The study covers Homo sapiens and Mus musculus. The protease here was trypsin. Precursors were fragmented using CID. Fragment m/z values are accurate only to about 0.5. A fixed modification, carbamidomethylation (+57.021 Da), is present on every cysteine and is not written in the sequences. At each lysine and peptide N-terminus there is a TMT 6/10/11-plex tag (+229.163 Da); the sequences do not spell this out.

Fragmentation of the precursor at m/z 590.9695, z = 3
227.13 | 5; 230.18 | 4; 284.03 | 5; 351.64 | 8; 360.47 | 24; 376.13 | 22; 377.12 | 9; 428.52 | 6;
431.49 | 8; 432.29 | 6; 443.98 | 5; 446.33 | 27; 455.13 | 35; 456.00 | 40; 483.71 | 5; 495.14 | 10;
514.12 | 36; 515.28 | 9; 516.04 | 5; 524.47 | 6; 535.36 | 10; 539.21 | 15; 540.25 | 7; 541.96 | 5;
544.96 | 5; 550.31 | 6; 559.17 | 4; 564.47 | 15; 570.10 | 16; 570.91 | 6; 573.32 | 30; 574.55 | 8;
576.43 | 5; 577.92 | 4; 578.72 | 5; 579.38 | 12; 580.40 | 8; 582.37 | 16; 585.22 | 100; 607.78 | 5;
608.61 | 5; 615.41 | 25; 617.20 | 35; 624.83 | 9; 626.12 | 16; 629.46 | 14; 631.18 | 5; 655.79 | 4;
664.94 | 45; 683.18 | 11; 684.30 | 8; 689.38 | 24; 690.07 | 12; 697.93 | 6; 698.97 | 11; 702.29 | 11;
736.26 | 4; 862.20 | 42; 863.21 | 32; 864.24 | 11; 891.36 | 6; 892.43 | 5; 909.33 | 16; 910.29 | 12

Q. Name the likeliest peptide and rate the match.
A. LCQACPEGSYK
Confidence: secure, 99%

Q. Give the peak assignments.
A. 376.13 -> y1+, 539.21 -> y2+, 683.18 -> y4+, 909.33 -> y6+, 455.13 -> y6++, 535.36 -> y7++, 631.18 -> b3+, 702.29 -> b4+, 862.20 -> b5+, 573.32 -> b8++, 617.20 -> b9++, 891.36 -> y6-H2O+, 689.38 -> b10-H2O++, 585.22 -> parent-H2O+++, 910.29 -> y6+ isotope

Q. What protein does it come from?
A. Ephrin type-B receptor 6 (Ephb6, O08644, Mus musculus), residues 308 to 318 (shared; other genes: 1).

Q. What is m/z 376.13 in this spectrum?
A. m/z 376.13 = y1+; the last residue (K), charge 1+.

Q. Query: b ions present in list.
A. b3, b4, b5, b8 and b9.